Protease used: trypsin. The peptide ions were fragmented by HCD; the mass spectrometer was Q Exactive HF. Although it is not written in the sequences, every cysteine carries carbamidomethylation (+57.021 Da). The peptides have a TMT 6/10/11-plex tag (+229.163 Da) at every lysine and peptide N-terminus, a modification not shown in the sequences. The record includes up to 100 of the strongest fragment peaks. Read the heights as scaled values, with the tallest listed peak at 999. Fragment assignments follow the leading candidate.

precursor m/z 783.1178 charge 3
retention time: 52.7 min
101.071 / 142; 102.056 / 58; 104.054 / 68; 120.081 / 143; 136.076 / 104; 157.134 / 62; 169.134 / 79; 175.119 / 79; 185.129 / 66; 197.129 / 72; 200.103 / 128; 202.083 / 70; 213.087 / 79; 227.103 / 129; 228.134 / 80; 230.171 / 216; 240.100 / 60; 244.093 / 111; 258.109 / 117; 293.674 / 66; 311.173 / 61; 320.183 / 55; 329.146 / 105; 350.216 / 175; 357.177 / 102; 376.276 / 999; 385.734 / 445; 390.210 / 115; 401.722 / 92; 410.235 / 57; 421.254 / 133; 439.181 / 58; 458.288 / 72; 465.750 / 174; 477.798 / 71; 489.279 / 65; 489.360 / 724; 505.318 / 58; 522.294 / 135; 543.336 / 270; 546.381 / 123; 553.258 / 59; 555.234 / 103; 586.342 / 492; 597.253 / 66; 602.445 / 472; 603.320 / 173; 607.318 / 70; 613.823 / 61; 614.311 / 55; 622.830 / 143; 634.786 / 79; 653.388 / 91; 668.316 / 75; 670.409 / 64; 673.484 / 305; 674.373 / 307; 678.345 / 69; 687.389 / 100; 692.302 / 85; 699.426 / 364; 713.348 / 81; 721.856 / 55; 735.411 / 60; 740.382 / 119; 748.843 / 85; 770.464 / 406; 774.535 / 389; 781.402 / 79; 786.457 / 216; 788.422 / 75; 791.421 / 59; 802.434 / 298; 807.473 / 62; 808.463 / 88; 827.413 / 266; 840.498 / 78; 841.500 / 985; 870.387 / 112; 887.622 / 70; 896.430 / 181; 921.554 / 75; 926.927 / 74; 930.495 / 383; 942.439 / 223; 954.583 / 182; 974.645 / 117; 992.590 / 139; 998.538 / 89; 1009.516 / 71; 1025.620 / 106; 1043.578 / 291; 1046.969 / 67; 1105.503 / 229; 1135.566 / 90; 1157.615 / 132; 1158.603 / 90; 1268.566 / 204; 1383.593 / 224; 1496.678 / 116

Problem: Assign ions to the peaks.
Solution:
m/z 376.276: y1 +K
m/z 489.360: y2 +L
m/z 602.445: y3 +L
m/z 673.484: y4 +A
m/z 774.535: y5 +T
m/z 887.622: y6 +L
m/z 974.645: y7 +S
m/z 543.336: b3 +EAL
m/z 674.373: b4 +M
m/z 802.434: b5 +Q
m/z 930.495: b6 +Q
m/z 1043.578: b7 +L
m/z 1157.615: b8 +N
m/z 101.071: imm. Q
m/z 102.056: imm. E
m/z 104.054: imm. M
m/z 230.171: tag ion

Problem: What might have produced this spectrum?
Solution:
1) EALMQQLNSESLTALLK, probability 99%

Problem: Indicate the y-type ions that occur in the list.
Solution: y1, y2, y3, y4, y5, y6 and y7.

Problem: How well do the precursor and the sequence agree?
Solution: Expected m/z 783.1151; deviation +3.5 ppm.

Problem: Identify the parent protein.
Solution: Peroxisomal biogenesis factor 3 (Pex3, Q9JJK4), residues 78 to 94.

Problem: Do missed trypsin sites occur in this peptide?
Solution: None present.